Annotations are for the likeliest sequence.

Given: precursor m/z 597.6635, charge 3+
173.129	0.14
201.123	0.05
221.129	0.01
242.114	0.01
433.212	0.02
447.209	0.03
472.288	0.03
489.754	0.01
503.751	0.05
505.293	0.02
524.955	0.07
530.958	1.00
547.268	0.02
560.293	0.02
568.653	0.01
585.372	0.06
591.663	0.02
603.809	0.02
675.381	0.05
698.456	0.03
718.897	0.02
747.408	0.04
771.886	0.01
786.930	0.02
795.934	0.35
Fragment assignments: 472.29 y4, 585.37 y5, 698.46 y6, 505.29 y9²⁺, 675.38 y12²⁺, 718.90 y13²⁺, 747.41 y14²⁺, 795.93 y15²⁺, 530.96 y15³⁺, 568.65 y16³⁺, 201.12 b2, 547.27 b11²⁺, 603.81 b12²⁺, 786.93 y15-H2O²⁺, 173.13 a2, 591.66 precursor-H2O³⁺, 242.11 internal PGS
First choice: SLPGSPKDSSHLLSPLR, probability 99%
Modified residues: none
Calculated mass: 1789.9686 Da
Precursor mass error: +0.0 ppm
Matched intensity: 90%
Measured neutral mass: 1789.969 Da
Stretches of unproven order: P6-D8, S9-H11, S14-R17

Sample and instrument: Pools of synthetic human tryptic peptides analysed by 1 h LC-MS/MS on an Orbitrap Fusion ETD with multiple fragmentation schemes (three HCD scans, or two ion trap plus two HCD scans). Recorded for this sample: run type: standard. Spectra were acquired by HCD fragmentation. Material: synthetic peptides.